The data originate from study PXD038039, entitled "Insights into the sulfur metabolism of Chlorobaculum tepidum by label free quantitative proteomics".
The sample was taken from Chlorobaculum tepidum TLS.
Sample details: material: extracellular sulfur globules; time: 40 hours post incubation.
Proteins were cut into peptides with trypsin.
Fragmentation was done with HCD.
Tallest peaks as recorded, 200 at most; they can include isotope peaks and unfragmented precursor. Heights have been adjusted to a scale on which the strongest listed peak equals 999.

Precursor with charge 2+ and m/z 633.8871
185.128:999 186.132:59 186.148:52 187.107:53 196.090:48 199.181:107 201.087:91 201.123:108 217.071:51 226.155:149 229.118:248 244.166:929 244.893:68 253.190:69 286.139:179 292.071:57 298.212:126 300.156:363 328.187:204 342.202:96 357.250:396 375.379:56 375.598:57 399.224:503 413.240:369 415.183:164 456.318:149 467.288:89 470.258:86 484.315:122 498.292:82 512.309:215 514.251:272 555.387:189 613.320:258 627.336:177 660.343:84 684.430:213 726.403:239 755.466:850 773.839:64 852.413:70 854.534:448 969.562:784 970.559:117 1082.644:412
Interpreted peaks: y_2+ +PK at 244.17 | y_3+ +L at 357.25 | y_4+ +V at 456.32 | y_5+ +V at 555.39 | y_6+ +E at 684.43 | y_7+ +A at 755.47 | y_8+ +V at 854.53 | y_9+ +D at 969.56 | y_10+ +L at 1082.64 | b_2+ +AL at 185.13 | b_3+ +L at 298.21 | b_4+ +D at 413.24 | b_5+ +V at 512.31 | y_2-H2O+ at 226.16 | a_5+ at 484.32 | int AE at 201.09 | int LD-CO at 201.12 | int LD at 229.12 | int DVA at 286.14 | int VAE at 300.16 | int LDV at 328.19 | int LLD at 342.20 | int LDVA at 399.22 | int DVAE at 415.18 | b_2+ isotope at 186.13 | y_9+ isotope at 970.56
Proposed peptides:
* ALLDVAEVVLPK - 99%
Modifications: none
Error: +0.1 ppm
Share of listed intensity explained: 81%
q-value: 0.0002
Protein: A/G-specific adenine glycosylase, putative (CT1162, Q8KD92)
Residues: 161-172
Protein's organism: Chlorobaculum tepidum